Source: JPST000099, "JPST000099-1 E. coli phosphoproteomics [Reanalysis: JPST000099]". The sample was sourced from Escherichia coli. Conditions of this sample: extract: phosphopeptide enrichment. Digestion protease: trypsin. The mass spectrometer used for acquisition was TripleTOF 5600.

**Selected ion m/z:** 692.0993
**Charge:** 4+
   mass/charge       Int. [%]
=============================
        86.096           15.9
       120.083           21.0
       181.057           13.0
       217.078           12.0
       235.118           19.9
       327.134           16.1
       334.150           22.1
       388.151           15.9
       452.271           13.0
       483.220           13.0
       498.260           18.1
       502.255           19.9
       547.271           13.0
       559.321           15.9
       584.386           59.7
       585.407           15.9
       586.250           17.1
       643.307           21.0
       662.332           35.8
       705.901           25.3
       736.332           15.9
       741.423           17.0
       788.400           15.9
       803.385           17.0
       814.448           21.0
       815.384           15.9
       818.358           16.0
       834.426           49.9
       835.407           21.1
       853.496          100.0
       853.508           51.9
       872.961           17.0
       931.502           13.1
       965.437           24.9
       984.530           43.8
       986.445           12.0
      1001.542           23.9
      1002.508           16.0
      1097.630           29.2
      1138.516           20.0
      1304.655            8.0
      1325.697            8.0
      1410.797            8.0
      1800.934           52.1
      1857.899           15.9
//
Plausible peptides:
1. ATPHINAEMGDFADVVLMPGDPLRAK (confidence 0.90)
Molecular formula: C121H193N33O37S2; Error: +0.2 ppm; Intensity explained: 48%; Bond coverage: 8 of 25; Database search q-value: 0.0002; Protein: Purine nucleoside phosphorylase DeoD-type (deoD, P0ABP9); Protein's organism: Escherichia coli; Order not shown by the fragments: A1-E8, G10-F12, D14-V16, P19-D21, P22-K26
Fragment annotation:
* 584.386 = y5
* 853.496 = y8
* 984.530 = y9
* 1097.630 = y10
* 1410.797 = y13
* 705.901 = y13^2
* 741.423 = y14^2
* 1800.934 = y17
* 834.426 = b8
* 965.437 = b9
* 483.220 = b9^2
* 662.332 = int. PHINAE
* 86.096 = Imm-L/I
* 120.083 = Imm-F